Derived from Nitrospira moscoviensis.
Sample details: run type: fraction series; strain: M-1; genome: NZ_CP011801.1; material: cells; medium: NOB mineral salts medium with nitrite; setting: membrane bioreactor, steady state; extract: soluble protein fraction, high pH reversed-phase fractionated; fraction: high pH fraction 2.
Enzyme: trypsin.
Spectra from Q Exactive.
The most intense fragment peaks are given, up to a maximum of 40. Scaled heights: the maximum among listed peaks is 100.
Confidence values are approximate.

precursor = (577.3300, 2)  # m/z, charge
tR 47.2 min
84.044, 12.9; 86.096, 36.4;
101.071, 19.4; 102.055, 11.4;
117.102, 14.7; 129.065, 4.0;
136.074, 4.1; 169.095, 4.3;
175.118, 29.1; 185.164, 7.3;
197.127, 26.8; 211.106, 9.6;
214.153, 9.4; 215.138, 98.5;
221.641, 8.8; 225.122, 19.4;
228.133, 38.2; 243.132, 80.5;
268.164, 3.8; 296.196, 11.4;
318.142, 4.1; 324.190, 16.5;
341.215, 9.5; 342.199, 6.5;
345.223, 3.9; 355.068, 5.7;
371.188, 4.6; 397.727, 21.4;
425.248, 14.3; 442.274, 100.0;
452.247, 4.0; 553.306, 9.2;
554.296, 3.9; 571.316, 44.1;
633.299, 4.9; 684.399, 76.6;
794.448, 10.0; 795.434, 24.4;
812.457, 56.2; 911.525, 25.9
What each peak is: 84.044: imm. E-H2O, 86.096: imm. L/I, 101.071: imm. Q, 102.055: a1, 169.095: int. PA, 175.118: y1, 215.138: a2, 225.122: b2-H2O, 228.133: int. VQ, 243.132: b2, 268.164: int. PAV, 324.190: b3-H2O, 341.215: int. LVQ, 342.199: b3, 345.223: y3, 371.188: int. QIE, 397.727: y7-H2O(2+), 425.248: y4-NH3, 442.274: y4, 452.247: b4-H2O, 553.306: y5-H2O, 571.316: y5, 684.399: y6, 794.448: y7-H2O, 795.434: y7-NH3, 812.457: y7, 911.525: y8
Top candidate: ELVQIEPAVR
Conf.: secure, 99%
Close rivals: none found
Elemental formula: C51H88N14O16
Monoisotopic mass: 1152.6503 Da
Error: -4.2 ppm
Share of listed intensity explained: 87%
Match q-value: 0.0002
Protein's organism: Nitrospira moscoviensis
Precursor neutral mass: 1152.645 Da
Residues the ladder does not order: E1-L2, A8-V9